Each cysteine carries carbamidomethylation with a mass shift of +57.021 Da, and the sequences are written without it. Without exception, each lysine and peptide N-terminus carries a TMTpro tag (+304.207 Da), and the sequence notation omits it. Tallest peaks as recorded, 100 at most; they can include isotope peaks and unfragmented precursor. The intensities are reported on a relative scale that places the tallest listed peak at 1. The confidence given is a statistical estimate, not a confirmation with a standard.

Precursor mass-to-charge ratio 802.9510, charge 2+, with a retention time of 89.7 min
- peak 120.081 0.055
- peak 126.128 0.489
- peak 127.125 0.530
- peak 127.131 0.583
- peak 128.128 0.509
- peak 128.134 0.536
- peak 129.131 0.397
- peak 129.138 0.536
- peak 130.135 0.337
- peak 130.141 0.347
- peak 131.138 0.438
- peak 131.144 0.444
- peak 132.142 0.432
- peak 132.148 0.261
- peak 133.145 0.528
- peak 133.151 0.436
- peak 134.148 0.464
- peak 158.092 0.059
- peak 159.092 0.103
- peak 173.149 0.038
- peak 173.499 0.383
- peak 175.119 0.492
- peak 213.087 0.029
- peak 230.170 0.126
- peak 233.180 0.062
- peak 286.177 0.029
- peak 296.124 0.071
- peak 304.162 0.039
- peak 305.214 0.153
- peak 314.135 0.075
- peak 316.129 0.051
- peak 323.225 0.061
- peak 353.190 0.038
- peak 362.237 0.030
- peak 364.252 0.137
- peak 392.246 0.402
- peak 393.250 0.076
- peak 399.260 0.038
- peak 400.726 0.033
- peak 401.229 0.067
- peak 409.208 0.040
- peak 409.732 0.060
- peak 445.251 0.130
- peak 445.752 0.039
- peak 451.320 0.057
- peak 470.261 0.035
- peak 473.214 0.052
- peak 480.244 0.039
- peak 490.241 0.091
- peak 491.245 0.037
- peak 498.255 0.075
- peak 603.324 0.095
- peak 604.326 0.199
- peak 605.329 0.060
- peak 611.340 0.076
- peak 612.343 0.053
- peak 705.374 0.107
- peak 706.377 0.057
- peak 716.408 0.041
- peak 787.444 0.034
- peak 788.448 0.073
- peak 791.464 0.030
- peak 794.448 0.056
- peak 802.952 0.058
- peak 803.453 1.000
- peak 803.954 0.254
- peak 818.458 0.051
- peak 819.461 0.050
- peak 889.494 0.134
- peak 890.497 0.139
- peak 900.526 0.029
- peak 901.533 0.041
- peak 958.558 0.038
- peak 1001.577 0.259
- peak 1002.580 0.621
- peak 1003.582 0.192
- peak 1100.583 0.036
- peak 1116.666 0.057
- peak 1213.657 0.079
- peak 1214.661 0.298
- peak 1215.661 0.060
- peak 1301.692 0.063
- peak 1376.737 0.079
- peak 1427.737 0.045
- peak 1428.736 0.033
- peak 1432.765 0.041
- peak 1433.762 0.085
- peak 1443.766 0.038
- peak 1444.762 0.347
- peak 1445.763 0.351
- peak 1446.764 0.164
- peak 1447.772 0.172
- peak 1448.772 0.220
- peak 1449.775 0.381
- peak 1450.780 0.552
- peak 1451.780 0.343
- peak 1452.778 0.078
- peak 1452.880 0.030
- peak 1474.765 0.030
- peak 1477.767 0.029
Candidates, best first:
#1 SPDTIALIWER (0.99)
Formula: C67[13C]7H118N16[15N]2O21
Calculated mass: 1603.8894 Da
Mass error: -1.2 ppm
Backbone bonds with an ion: 9 of 10
Ions assigned: 175.119 y1; 304.162 y2; 490.241 y3; 603.324 y4; 716.408 y5; 787.444 y6; 900.526 y7; 1001.577 y8; 1213.657 y10; 392.246 b1; 604.326 b3; 705.374 b4; 818.458 b5; 889.494 b6; 1002.580 b7; 158.092 y1-NH3; 473.214 y3-NH3; 364.252 a1; 802.952 prec^2; 286.177 TIA internal; 296.124 PDT-H2O internal; 314.135 PDT internal; 399.260 TIAL internal; 498.255 PDTIA internal; 611.340 PDTIAL internal; 159.092 imm. W; 305.214 tag ion; 126.128 reporter ion; 127.125 reporter ion; 127.131 reporter ion; 128.128 reporter ion; 128.134 reporter ion; 129.131 reporter ion; 129.138 reporter ion; 130.135 reporter ion; 130.141 reporter ion; 131.138 reporter ion; 131.144 reporter ion; 132.142 reporter ion; 132.148 reporter ion; 133.145 reporter ion; 133.151 reporter ion; 134.148 reporter ion; 393.250 b1 isotope; 491.245 y3 isotope; 605.329 b3 isotope; 612.343 PDTIAL internal isotope; 706.377 b4 isotope; 819.461 b5 isotope; 890.497 b6 isotope; 1003.582 b7 isotope

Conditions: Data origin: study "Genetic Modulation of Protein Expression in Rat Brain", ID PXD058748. The sample was sourced from Rattus norvegicus. Conditions of this sample: material: whole brain. The enzyme used for digestion was trypsin. Acquisition: HCD on Orbitrap Fusion.